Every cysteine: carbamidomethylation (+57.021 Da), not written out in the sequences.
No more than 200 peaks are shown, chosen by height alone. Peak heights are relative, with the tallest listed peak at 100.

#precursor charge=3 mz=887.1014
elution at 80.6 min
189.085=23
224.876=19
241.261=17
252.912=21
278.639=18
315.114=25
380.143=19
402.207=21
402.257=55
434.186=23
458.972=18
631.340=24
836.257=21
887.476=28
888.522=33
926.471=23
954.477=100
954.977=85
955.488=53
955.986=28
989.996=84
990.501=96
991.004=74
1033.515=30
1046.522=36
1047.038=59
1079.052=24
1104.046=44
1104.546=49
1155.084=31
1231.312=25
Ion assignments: 402.26 y3, 954.48 y18(2+), 990.00 y19(2+), 1046.52 y20(2+), 1104.05 y21(2+), 189.09 b2, 380.14 int YTD, 954.98 y18(2+) isotope, 990.50 y19(2+) isotope, 991.00 y19(2+) 2nd isotope, 1104.55 y21(2+) isotope
Top hit: STYTDLAGATQTIAATQFEATDARR, fairly confident
PTMs: none | Theoretical neutral mass: 2658.2885 Da | Precursor mass error: -2.3 ppm | Explained intensity: 55% | Bonds covered: 6 of 24 | From protein: Aminopeptidase (NITMOv2_0271, A0A0K2G701) | Organism: Nitrospira moscoviensis | Order not fixed by the main ion series: S1-T2, Y3-T4, G8-D22, A23-R25

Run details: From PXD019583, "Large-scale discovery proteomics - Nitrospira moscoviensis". The sample comes from Nitrospira moscoviensis. Recorded for this sample: run type: fraction series; strain: M-1; genome: NZ_CP011801.1; material: cells; medium: NOB mineral salts medium with nitrite; setting: membrane bioreactor, steady state; extract: soluble protein fraction, high pH reversed-phase fractionated; fraction: high pH fraction 8. Digestion protease: trypsin. Data acquired on Q Exactive.